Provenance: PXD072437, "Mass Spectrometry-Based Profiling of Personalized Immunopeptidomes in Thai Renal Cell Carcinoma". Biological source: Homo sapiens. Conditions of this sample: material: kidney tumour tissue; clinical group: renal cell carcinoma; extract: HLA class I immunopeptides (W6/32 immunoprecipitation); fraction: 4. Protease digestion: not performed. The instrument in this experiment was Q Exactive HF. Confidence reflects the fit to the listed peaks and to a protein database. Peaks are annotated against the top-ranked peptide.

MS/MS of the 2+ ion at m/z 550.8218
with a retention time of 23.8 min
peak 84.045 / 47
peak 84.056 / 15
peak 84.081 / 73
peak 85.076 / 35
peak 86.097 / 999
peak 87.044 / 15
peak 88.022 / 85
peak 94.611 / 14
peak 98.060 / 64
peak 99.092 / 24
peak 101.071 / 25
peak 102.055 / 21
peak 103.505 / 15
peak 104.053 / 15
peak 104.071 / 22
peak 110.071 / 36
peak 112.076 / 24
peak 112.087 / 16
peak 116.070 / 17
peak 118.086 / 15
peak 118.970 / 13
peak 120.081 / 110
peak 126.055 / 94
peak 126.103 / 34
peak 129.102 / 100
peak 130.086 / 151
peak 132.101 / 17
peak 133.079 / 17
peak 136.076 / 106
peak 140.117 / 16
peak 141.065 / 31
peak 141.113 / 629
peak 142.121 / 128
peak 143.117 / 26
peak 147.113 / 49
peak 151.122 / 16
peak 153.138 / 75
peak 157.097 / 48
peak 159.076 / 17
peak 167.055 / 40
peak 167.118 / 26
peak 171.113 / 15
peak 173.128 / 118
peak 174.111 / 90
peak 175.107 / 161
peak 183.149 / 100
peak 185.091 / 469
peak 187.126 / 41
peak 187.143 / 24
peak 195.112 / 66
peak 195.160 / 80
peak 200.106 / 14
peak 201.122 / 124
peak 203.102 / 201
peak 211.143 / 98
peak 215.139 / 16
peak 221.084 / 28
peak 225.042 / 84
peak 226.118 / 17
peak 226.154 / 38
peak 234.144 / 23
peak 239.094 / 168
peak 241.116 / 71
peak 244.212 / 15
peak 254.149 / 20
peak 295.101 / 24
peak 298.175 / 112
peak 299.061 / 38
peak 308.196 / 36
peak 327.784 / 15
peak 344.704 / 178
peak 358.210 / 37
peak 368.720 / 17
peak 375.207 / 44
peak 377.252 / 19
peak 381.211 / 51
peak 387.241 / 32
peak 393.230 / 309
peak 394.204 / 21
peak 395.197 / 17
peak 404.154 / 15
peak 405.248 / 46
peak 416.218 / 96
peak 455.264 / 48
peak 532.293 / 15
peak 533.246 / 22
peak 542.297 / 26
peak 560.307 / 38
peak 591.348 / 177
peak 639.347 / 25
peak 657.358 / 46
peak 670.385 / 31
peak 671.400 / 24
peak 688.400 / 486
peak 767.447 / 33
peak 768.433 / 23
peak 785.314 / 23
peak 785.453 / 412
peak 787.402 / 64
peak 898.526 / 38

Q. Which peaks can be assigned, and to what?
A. y1 (147.113) | y2 (234.144) | y3 (381.211) | y5 (591.348) | y6 (688.400) | y6²⁺ (344.704) | y7 (785.453) | y7²⁺ (393.230) | b2 (203.102) | y1-H2O (129.102) | y1-NH3 (130.086) | y6-H2O (670.385) | y7-H2O (767.447) | y7-NH3 (768.433) | b2-H2O (185.091) | b3-H2O (298.175) | a2 (175.107) | internal PP-CO (167.118) | internal LP-CO (183.149) | internal TL-CO (187.143) | internal PP (195.112) | internal LP (211.143) | internal TL (215.139) | internal LPP (308.196) | internal PLF (358.210) | internal LPPP (405.248) | internal PPLF (455.264) | internal PPLFS (542.297) | internal PPPLFS (639.347) | immonium K-NH3 (84.081) | immonium L/I (86.097) | immonium F (120.081)

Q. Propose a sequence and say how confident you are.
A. TTLPPPLFSK
Conf.: 99%
Alternative assignments: n/a

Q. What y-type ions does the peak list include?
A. y1, y2, y3, y5, y6 and y7.

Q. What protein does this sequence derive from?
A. GPI ethanolamine phosphate transferase 2, catalytic subunit (PIGG, Q5H8A4), residues 58 to 67.

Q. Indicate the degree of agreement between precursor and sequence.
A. The theoretical m/z is 550.8211, which gives an error of +1.2 ppm.